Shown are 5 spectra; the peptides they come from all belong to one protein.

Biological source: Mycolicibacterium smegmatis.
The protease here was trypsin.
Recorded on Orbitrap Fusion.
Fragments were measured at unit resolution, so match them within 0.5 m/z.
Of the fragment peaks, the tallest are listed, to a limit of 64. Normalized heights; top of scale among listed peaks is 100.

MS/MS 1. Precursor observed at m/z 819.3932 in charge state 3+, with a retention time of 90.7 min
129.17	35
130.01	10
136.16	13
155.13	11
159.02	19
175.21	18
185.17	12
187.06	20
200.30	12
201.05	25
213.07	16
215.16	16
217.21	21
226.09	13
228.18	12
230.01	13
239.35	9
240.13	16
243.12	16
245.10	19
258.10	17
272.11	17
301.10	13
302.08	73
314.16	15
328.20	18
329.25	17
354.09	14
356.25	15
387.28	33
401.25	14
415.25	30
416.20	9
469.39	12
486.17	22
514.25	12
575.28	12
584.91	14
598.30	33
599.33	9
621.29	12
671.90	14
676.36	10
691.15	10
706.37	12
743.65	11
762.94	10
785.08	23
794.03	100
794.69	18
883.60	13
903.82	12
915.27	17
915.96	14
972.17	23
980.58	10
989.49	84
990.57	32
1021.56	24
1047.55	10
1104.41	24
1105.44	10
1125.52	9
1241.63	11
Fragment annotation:
y1: 175.21
y5: 575.28
y6: 706.37
y8: 989.49
y9: 1104.41
y10: 1241.63
y10++: 621.29
y11++: 671.90
y13++: 794.03
y17++: 972.17
y18++: 1021.56
b2: 187.06
b3: 302.08
b4: 415.25
b5: 514.25
y2-NH3: 272.11
immonium W: 159.02
b4 isotope: 416.20
y8 isotope: 990.57
y9 isotope: 1105.44
Candidates, best first:
1. ADDLVISGVPFTHDPWMASQNR 99%

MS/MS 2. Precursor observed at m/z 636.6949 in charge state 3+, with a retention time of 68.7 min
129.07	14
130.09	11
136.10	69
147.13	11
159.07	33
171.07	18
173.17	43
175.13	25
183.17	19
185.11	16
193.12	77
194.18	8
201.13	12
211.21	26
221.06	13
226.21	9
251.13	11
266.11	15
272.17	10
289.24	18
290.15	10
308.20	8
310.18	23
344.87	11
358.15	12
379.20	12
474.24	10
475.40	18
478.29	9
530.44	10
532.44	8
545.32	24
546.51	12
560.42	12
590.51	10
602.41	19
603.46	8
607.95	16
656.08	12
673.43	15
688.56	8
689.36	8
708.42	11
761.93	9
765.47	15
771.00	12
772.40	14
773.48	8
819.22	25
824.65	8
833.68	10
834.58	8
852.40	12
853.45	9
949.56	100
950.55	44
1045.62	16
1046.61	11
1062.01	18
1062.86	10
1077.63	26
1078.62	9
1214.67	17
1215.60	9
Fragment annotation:
y1: 175.13
y2: 289.24
y5: 602.41
y6: 765.47
y7: 852.40
y8: 949.56
y8++: 475.40
y9: 1077.63
y10: 1214.67
y10++: 607.95
y14++: 819.22
b2: 171.07
b3: 272.17
y9-H2O++: 530.44
b13-H2O++: 688.56
immonium Y: 136.10
y5 isotope: 603.46
y8 isotope: 950.55
y9 isotope: 1078.62
y10 isotope: 1215.60
Candidates, best first:
1. LGTPLVIHQPSYSLLNR 99%

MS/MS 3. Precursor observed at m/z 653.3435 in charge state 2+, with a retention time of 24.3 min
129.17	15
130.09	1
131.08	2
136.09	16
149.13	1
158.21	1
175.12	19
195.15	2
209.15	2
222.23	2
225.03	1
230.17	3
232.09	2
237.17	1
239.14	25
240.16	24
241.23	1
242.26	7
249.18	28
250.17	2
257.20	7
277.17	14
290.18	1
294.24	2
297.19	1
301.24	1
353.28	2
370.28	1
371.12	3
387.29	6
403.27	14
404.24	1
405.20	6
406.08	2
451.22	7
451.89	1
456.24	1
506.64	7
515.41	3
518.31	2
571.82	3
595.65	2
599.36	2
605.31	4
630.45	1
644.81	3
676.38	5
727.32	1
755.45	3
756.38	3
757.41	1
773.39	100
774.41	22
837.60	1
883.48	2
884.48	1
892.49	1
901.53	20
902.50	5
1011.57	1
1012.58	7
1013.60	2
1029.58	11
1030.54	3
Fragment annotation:
y1: 175.12
y3: 403.27
y5: 605.31
y6: 676.38
y7: 773.39
y8: 901.53
y8++: 451.22
y9: 1029.58
y10++: 571.82
b2: 277.17
b3: 405.20
y7-H2O: 755.45
y7-NH3: 756.38
y9-NH3: 1012.58
a2: 249.18
y3 isotope: 404.24
b3 isotope: 406.08
y7-NH3 isotope: 757.41
y7 isotope: 774.41
y8 isotope: 902.50
y9-NH3 isotope: 1013.60
y9 isotope: 1030.54
Candidates, best first:
1. YLQKPASDIDR 99%

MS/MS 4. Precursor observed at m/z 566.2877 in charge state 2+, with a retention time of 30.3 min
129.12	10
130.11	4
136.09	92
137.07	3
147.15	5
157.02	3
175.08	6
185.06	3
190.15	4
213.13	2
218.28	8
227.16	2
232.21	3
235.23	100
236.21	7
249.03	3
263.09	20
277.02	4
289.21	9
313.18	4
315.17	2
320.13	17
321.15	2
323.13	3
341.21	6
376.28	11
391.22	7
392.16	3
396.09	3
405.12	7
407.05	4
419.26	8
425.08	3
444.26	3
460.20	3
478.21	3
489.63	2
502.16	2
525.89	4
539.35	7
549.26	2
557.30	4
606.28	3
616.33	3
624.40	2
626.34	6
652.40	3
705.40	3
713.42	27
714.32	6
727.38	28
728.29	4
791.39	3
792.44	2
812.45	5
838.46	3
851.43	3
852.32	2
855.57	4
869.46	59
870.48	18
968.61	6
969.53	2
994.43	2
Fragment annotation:
y1: 147.15
y2: 218.28
y3: 289.21
y4: 376.28
y5: 539.35
y6: 626.34
y7: 713.42
y8: 812.45
y9: 869.46
y10: 968.61
b2: 263.09
b3: 320.13
b4: 419.26
y1-H2O: 129.12
y9-H2O: 851.43
a2: 235.23
a4: 391.22
y7 isotope: 714.32
y9 isotope: 870.48
y10 isotope: 969.53
Candidates, best first:
1. YVGVSSYSAAK 99%

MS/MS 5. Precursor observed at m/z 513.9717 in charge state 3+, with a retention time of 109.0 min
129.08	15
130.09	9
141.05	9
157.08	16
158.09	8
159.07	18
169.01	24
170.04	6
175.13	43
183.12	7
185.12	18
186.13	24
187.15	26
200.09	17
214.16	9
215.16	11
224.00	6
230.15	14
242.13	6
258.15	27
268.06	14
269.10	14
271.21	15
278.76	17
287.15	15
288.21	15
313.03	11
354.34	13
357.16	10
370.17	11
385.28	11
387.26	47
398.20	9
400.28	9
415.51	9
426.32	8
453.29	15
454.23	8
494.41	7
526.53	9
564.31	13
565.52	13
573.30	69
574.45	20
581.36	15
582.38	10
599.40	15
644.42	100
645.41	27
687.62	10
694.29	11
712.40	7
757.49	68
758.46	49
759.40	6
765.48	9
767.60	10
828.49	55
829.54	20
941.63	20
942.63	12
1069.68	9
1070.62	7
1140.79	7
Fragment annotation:
y1: 175.13
y2: 288.21
y3: 387.26
y4: 573.30
y5: 644.42
y6: 757.49
y7: 828.49
y8: 941.63
y9: 1069.68
y10: 1140.79
b2: 186.13
b3: 287.15
b4: 400.28
b6: 599.40
b7: 712.40
y1-H2O: 157.08
y2-NH3: 271.21
b5-H2O: 453.29
b6-H2O: 581.36
b8-H2O: 765.48
immonium W: 159.07
y4 isotope: 574.45
y5 isotope: 645.41
y7 isotope: 829.54
y8 isotope: 942.63
y9 isotope: 1070.62
Candidates, best first:
1. GQTLAQLALAWVLR 99%

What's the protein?
Oxidoreductase, aldo/keto reductase family (MSMEI_6564, I7FNY1).

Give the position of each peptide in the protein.
ADDLVISGVPFTHDPWMASQNR (2-23), YVGVSSYSAAK (178-188), LGTPLVIHQPSYSLLNR (199-215), YLQKPASDIDR (247-257), GQTLAQLALAWVLR (288-301).

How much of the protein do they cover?
21% (75 of 356 residues).